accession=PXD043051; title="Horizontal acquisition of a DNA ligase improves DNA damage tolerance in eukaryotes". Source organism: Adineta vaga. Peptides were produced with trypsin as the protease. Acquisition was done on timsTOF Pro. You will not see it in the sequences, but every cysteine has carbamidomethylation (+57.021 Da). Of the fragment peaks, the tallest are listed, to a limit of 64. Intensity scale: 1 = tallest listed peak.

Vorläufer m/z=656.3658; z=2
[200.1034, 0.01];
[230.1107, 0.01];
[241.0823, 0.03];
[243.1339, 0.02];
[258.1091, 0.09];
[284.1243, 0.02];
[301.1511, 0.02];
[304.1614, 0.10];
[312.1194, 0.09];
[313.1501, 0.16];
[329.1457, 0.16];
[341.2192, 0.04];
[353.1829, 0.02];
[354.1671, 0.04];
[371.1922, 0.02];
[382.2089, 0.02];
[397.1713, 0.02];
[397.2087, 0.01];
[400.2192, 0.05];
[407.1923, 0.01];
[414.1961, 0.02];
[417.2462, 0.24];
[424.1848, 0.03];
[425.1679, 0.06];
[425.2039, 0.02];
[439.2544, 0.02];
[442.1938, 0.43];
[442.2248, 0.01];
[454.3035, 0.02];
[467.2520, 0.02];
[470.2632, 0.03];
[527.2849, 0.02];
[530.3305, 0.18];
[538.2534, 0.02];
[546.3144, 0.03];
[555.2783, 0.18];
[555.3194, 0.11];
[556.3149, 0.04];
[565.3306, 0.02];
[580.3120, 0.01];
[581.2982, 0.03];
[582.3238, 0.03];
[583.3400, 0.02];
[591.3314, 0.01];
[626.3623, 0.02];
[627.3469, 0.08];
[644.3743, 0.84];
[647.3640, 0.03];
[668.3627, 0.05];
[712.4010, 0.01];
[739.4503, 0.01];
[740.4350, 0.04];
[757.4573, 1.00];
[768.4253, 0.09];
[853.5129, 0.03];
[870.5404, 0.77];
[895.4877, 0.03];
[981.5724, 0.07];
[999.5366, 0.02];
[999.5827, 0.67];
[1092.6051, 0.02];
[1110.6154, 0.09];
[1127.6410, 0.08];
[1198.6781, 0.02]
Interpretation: (ac)-AAQELINILER
Confidence: 99%
Alternatives: none in contention
Formula: C57H98N16O19; Precursor error: -1.8 ppm; Bonds covered: 9 of 10; Observed mass: 1310.717 Da
Assigned peaks:
304.1614	y(2) +ER
417.2462	y(3) +L
530.3305	y(4) +I
644.3743	y(5) +N
757.4573	y(6) +I
870.5404	y(7) +L
999.5827	y(8) +E
1127.6410	y(9) +Q
1198.6781	y(10) +A
313.1501	b(3) +(ac)-AAQ
442.1938	b(4) +E
555.2783	b(5) +L
668.3627	b(6) +I
895.4877	b(8) +NI
400.2192	y(3)-17
626.3623	y(5)-18
627.3469	y(5)-17
739.4503	y(6)-18
740.4350	y(6)-17
853.5129	y(7)-17
981.5724	y(8)-18
1110.6154	y(9)-17
555.3194	y(9)-18(2+)
591.3314	y(10)-17(2+)
424.1848	b(4)-18
425.1679	b(4)-17
538.2534	b(5)-17
414.1961	a(4)
527.2849	a(5)
647.3640	prec-18(2+)
200.1034	internal-AQ
243.1339	internal-EL
258.1091	internal-QE
329.1457	internal-AQE
341.2192	internal-LIN
353.1829	internal-QEL-18
371.1922	internal-QEL
454.3035	internal-LINI
470.2632	internal-ELIN